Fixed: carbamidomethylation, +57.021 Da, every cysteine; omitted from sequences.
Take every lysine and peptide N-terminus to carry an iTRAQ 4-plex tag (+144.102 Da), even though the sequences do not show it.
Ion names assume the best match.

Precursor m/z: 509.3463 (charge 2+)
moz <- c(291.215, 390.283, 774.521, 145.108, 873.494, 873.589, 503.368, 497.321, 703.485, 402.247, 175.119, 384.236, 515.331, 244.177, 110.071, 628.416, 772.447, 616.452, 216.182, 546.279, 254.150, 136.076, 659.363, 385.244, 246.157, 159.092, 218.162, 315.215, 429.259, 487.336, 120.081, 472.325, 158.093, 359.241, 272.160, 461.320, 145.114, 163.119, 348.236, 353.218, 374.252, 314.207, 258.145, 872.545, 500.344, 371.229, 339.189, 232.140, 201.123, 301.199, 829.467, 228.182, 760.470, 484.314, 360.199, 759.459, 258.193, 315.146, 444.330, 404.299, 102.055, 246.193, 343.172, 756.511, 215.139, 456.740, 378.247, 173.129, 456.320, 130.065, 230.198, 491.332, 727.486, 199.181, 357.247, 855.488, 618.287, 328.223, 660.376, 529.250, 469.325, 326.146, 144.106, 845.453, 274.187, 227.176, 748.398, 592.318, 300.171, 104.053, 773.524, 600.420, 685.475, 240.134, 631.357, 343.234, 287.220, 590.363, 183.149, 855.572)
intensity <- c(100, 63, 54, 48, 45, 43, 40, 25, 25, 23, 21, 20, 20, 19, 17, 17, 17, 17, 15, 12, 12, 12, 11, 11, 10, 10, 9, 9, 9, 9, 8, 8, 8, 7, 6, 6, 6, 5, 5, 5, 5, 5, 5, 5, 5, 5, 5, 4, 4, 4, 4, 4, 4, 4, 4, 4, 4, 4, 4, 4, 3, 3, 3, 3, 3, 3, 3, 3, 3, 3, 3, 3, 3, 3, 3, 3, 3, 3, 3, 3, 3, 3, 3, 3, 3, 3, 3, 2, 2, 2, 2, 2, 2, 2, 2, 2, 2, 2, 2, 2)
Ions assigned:
291.215 y1 +K
390.283 y2 +V
503.368 y3 +L
616.452 y4 +L
703.485 y5 +S
774.521 y6 +A
244.177 b1 +V
315.215 b2 +A
402.247 b3 +S
515.331 b4 +L
628.416 b5 +L
727.486 b6 +V
274.187 y1-NH3
685.475 y5-H2O
756.511 y6-H2O
384.236 b3-H2O
497.321 b4-H2O
216.182 a1
287.220 a2
374.252 a3
487.336 a4
600.420 a5
500.344 precursor-H2O(2+)
173.129 int(SL-CO)
199.181 int(LL-CO)
201.123 int(SL)
227.176 int(LL)
254.150 int(ASL-H2O)
272.160 int(ASL)
314.207 int(SLL)
385.244 int(ASLL)
145.108 intact tag
Best hit: VASLLVK, probability 99%
Mods: only the fixed ones
Theoretical neutral mass: 1016.6838 Da
Share of listed intensity explained: 58%
Protein: Hypoxanthine-guanine phosphoribosyltransferase (Hprt1, P00493)
Measured neutral mass: 1016.678 Da

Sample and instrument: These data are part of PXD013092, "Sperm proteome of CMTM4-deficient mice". Taxon: Mus musculus. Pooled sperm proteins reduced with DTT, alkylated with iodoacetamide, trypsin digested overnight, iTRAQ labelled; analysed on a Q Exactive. Protease: trypsin. Instrument for these spectra: Q Exactive.